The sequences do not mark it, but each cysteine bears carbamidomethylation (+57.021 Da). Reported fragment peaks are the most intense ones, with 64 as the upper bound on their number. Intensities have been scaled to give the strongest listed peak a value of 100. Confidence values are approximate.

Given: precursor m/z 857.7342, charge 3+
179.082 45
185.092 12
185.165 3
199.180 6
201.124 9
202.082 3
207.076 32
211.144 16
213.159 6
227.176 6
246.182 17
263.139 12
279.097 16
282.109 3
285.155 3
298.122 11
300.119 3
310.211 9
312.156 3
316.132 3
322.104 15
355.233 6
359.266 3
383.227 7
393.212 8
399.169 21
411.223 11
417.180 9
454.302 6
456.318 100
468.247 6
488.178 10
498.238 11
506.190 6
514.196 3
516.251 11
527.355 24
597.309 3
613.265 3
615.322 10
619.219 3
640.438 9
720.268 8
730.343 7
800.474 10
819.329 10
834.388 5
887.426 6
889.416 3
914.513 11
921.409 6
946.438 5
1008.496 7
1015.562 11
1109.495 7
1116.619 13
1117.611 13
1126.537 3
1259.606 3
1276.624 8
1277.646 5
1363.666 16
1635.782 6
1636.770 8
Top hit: [+43.0058]-YDPSMTVVSNASCTTNCLAPLVK, 90%
PTMs: carbamylation on the N-terminus | Error: -0.3 ppm | Matched intensity: 68% | Bonds covered: 14 of 22 | Protein match: Glyceraldehyde-3-phosphate dehydrogenase (NEMVEDRAFT_v1g243086, A7S5Y2) | Protein positions: 138-160 | Order not shown by the fragments: P3-S4, M5-V8, S9-A11, S12-C13, V22-K23
Peak identities: 246.182 = y2; 359.266 = y3; 456.318 = y4; 527.355 = y5; 640.438 = y6; 800.474 = y7; 914.513 = y8; 1015.562 = y9; 1116.619 = y10; 1363.666 = y12; 1635.782 = y15; 207.076 = b1; 322.104 = b2; 506.190 = b4; 1259.606 = y11-NH3; 488.178 = b4-H2O; 619.219 = b5-H2O; 720.268 = b6-H2O; 819.329 = b7-H2O; 179.082 = a1; 185.092 = int. PS; 185.165 = int. LV-CO; 201.124 = int. TV; 202.082 = int. SN; 211.144 = int. PL; 213.159 = int. LV; 282.109 = int. DPS-H2O; 298.122 = int. PSM-H2O; 300.119 = int. DPS; 310.211 = int. PLV; 316.132 = int. PSM; 417.180 = int. PSMT; 516.251 = int. PSMTV; 615.322 = int. PSMTVV

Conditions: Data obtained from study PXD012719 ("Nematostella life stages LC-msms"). In terms of species, the sample is from Nematostella vectensis. The proteins were cleaved with trypsin. The peptide ions were fragmented by HCD; the mass spectrometer was Q Exactive.